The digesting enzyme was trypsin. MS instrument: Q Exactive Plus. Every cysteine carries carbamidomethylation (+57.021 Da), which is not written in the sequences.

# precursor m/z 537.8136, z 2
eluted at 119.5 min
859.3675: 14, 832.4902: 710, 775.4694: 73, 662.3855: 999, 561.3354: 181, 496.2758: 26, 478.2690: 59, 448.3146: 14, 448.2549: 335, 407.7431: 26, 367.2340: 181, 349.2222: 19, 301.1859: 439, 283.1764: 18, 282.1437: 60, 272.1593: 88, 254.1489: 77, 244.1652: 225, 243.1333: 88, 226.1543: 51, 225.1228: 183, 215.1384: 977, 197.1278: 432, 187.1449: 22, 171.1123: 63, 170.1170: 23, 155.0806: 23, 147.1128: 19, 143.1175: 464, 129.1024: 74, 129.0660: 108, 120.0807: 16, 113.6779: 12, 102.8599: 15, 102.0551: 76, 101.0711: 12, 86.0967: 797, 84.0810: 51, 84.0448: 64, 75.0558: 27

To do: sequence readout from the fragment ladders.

Charge 2+ and m/z 537.8136 put the neutral mass of the precursor at 1073.613 Da.

Reading the y ions from the C-terminus, with water plus a proton (19.018) as the start:
y1 147.1128: +128.0950 = K
y2 244.1652: +97.0524 = P
y3 301.1859: +57.0207 = G
y4 448.2549: +147.0690 = F
y5 561.3354: +113.0805 = L/I
y6 662.3855: +101.0501 = T
y7 775.4694: +113.0839 = L/I
y8 832.4902: +57.0208 = G
From the last y ion to the whole peptide (MH+): 242.13 = a gap that fits E + L/I, or K + N (order open)

That gives [gap 242.13]GLTLFGPK; these steps do not settle the rest. Each L may be isoleucine.

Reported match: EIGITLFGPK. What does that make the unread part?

EI accounts for the 242.13 gap (calc. 242.127).
The peptide's calculated mass is 1073.612 Da.

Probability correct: 99%
Explained peaks: 84.04 (imm(E-H2O)); 84.08 (imm(K-NH3)); 86.10 (imm(L/I)); 102.06 (a1); 120.08 (imm(F)); 129.10 (y1-H2O); 143.12 (internal-IG-CO); 147.11 (y1); 155.08 (internal-GP); 171.11 (internal-IG); 215.14 (a2); 225.12 (b2-H2O); 226.15 (y2-H2O); 243.13 (b2); 244.17 (y2); 272.16 (a3); 282.14 (b3-H2O); 283.18 (y3-H2O); 301.19 (y3); 407.74 (y8-H2O^2); 448.25 (y4); 496.28 (b5-H2O); 561.34 (y5); 662.39 (y6); 775.47 (y7); 832.49 (y8)